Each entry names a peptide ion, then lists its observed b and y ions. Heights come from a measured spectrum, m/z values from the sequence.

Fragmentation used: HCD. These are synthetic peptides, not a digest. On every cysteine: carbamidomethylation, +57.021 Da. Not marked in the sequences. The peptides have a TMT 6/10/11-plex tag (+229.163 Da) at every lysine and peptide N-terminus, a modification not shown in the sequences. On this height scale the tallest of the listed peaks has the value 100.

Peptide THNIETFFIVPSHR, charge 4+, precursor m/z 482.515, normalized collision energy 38
175.119 / 20 = y1+
234.642 / 3 = b2++
248.635 / 14 = y4++
291.664 / 33 = b3++
312.178 / 6 = y2+
331.218 / 1 = b1+
348.206 / 27 = b4++
399.210 / 16 = y3+
412.727 / 42 = b5++
449.247 / 1 = y11+++
463.251 / 54 = b6++
468.277 / 10 = b2+
496.263 / 100 = y4+
536.785 / 8 = b7++
582.320 / 11 = b3+
595.331 / 11 = y5+
695.404 / 8 = b4+
708.415 / 3 = y6+
824.446 / 6 = b5+
925.494 / 6 = b6+
1072.562 / 5 = b7+
1219.631 / 3 = b8+

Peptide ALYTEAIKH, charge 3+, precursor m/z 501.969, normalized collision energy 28
156.077 / 35 = y1+
257.171 / 10 = y2++
301.207 / 2 = b1+
313.713 / 6 = y3++
349.232 / 11 = y4++
413.753 / 2 = y5++
414.291 / 6 = b2+
464.277 / 2 = y6++
513.335 / 35 = y2+
545.808 / 1 = y7++
577.355 / 14 = b3+
602.350 / 2 = y8++
626.419 / 8 = y3+
674.916 / 100 = b8++
678.402 / 12 = b4+
697.456 / 7 = y4+
807.445 / 23 = b5+
826.498 / 3 = y5+
878.482 / 24 = b6+
927.546 / 1 = y6+
991.566 / 5 = b7+

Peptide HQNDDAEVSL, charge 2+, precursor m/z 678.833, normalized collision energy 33
132.102 / 4 = y1+
219.134 / 21 = y2+
318.202 / 2 = y3+
367.229 / 5 = b1+
420.196 / 54 = b5++
455.714 / 65 = b6++
495.288 / 5 = b2+
520.236 / 100 = b7++
569.770 / 8 = b8++
609.331 / 2 = b3+
613.286 / 4 = b9++
724.358 / 5 = b4+
839.385 / 9 = b5+
910.422 / 10 = b6+
1039.464 / 32 = b7+
1138.533 / 6 = b8+

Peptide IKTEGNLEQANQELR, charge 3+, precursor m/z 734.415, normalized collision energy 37
175.119 / 47 = y1+
288.203 / 61 = y2+
343.254 / 18 = b1+
350.760 / 13 = b2++
401.284 / 10 = b3++
417.246 / 7 = y3+
465.805 / 40 = b4++
494.316 / 19 = b5++
545.304 / 9 = y4+
551.337 / 100 = b6++
607.879 / 48 = b7++
659.347 / 17 = y5+
672.400 / 75 = b8++
700.512 / 4 = b2+
730.384 / 34 = y6+
736.430 / 56 = b9++
771.948 / 24 = b10++
801.560 / 1 = b3+
828.970 / 20 = b11++
858.443 / 50 = y7+
892.999 / 11 = b12++
929.995 / 22 = y14++
957.520 / 13 = b13++
987.485 / 40 = y8+
1014.062 / 24 = b14++
1100.569 / 13 = y9+
1101.667 / 14 = b6+
1214.612 / 5 = y10+
1271.634 / 24 = y11+
1343.793 / 7 = b8+
1400.676 / 6 = y12+
1471.852 / 2 = b9+
1501.724 / 11 = y13+